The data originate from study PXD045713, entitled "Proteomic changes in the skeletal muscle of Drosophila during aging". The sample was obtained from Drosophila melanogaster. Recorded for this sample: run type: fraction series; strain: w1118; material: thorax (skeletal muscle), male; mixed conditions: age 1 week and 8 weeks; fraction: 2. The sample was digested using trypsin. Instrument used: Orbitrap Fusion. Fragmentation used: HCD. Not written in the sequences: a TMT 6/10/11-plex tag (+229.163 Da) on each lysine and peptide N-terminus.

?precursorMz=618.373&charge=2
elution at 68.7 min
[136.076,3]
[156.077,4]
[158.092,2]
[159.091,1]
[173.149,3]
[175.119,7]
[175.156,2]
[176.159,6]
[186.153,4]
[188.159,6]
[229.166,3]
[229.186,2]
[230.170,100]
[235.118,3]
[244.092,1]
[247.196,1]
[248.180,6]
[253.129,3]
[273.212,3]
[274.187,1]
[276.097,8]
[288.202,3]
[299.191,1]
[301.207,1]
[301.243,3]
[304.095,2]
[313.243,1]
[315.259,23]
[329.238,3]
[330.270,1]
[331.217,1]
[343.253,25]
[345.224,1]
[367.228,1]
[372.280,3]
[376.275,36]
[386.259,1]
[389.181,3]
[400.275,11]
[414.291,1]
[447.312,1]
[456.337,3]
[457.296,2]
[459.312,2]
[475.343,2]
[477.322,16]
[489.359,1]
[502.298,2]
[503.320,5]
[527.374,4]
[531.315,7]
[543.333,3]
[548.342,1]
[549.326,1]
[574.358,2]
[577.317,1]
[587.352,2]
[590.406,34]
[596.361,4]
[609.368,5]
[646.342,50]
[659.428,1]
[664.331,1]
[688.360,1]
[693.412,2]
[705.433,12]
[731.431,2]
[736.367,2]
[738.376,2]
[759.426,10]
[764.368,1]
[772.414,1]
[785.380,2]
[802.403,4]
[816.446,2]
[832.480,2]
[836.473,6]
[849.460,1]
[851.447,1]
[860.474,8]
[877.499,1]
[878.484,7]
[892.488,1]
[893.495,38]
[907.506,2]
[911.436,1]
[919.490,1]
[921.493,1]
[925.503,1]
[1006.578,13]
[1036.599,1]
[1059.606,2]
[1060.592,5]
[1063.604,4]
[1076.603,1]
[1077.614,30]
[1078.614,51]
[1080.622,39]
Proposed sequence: IGMDLTK
Probability: 99%
Mods: only the fixed ones
Monoisotopic mass: 1234.7361 Da
Explained intensity: 56%
Backbone bonds with an ion: 6 of 6
Measured neutral mass: 1234.731 Da
Order not shown by the fragments: none
Peak identities:
230.170: cleaved tag
304.095: int. GMD
315.259: a1
343.253: b1
372.280: a2
376.275: y1
400.275: b2
459.312: y2-18
477.322: y2
503.320: a3
531.315: b3
590.406: y3
609.368: precursor-18^2
646.342: b4
705.433: y4
731.431: a5
759.426: b5
832.480: a6
836.473: y5
860.474: b6
893.495: y6